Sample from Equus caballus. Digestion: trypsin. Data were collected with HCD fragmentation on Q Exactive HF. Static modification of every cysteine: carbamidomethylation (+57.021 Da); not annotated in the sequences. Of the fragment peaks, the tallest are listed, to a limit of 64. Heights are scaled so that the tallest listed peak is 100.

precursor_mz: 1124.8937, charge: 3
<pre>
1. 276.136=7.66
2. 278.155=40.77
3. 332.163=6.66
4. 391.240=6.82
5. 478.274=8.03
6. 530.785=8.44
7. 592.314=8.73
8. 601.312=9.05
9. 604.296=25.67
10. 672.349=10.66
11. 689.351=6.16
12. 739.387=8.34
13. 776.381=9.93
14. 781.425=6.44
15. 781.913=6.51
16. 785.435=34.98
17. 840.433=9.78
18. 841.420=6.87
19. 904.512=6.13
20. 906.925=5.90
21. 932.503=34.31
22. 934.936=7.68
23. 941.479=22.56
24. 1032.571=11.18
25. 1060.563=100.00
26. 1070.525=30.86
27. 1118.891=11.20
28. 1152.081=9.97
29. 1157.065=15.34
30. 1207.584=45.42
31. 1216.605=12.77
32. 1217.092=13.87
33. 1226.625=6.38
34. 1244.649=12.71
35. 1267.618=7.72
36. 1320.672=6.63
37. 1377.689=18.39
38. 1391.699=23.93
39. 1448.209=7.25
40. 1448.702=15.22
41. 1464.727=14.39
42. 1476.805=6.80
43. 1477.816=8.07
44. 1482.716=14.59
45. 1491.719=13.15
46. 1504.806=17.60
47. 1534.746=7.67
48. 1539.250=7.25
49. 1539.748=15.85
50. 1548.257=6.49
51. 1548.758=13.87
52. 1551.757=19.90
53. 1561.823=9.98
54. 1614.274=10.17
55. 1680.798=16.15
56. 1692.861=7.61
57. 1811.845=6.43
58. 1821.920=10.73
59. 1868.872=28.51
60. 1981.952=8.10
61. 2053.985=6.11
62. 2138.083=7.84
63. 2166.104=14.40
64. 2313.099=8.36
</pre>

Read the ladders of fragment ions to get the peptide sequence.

At charge 3+, a precursor m/z of 1124.8937 gives a neutral mass of 3371.659 Da.

The y ladder begins at 19.018 (water plus a proton) and is read from the C-terminus:
y2 278.155: +259.137 = possibly K + M (order not shown)
y3 391.240: +113.085 = L/I
y4 478.274: +87.034 = S
y5 592.314: +114.040 = N
y6 739.387: +147.073 = F
y7 840.433: +101.046 = T
y8 941.479: +101.046 = T
y9 1070.525: +129.046 = E
y10 1207.584: +137.059 = H
y11 1320.672: +113.088 = L/I
y12 1377.689: +57.017 = G
y13 1464.727: +87.038 = S
y14 1551.757: +87.030 = S
y15 1680.798: +129.041 = E
y16 1811.845: +131.047 = M
y17 1868.872: +57.027 = G
y18 1981.952: +113.080 = L/I
y 2313.099: +331.147 = a gap of unknown composition
The whole peptide (MH+) lies 1059.57 above the last y ion, matching a gap of unknown composition

b-ion series, N-terminus onward, starting at 1.007 (a proton):
b 601.312: +600.305 = a gap of unknown composition
b 672.349: +71.037 = A
b 785.435: +113.086 = L/I
b 932.503: +147.068 = F
b 1060.563: +128.060 = Q
b 1244.649: +184.086 = possibly P + S (order not shown)
b 1504.806: +260.157 = possibly F + L/I (order not shown)
b 1561.823: +57.017 = G
b 1692.861: +131.038 = M
b 1821.920: +129.059 = E

Across the two ladders, b 1244.649 to the complement of y 1981.952: 147.07 = F

The steps fix [600.305 Da]ALFQ[184.086 Da]FLGMESSGLHETTFNSL[259.137 Da], where a mass stands for residues that they leave open. L is written for L/I.

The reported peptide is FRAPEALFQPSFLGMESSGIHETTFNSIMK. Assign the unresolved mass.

FRAPE weighs 600.302, for the gap of 600.305.
PS weighs 184.085, for the gap of 184.086.
MK weighs 259.135, for the gap of 259.137.
Peptide mass: 3371.632 Da (calculated).

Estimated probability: 99%
Peak assignments: [(276.136, "int FQ"), (278.155, "y2"), (332.163, "int PSF"), (391.240, "y3"), (478.274, "y4"), (530.785, "b9^2+"), (592.314, "y5"), (601.312, "b5"), (604.296, "y10^2+"), (672.349, "b6"), (689.351, "y12^2+"), (739.387, "y6"), (776.381, "y14^2+"), (785.435, "b7"), (840.433, "y7"), (904.512, "a8"), (932.503, "b8"), (934.936, "y17^2+"), (941.479, "y8"), (1032.571, "a9"), (1060.563, "b9"), (1070.525, "y9"), (1118.891, "prec-18^3+"), (1152.081, "b21^2+"), (1157.065, "y21^2+"), (1207.584, "y10"), (1216.605, "b22^2+"), (1244.649, "b11"), (1320.672, "y11"), (1377.689, "y12"), (1448.209, "b26^2+"), (1448.702, "b26^2+ M+1"), (1464.727, "y13"), (1476.805, "a13"), (1477.816, "a13 M+1"), (1482.716, "b27-18^2+"), (1491.719, "b27^2+"), (1504.806, "b13"), (1539.250, "b28-18^2+"), (1539.748, "b28-17^2+"), (1548.257, "b28^2+"), (1548.758, "b28^2+ M+1"), (1551.757, "y14"), (1561.823, "b14"), (1680.798, "y15"), (1692.861, "b15"), (1811.845, "y16"), (1821.920, "b16"), (1868.872, "y17"), (1981.952, "y18"), (2313.099, "y21")]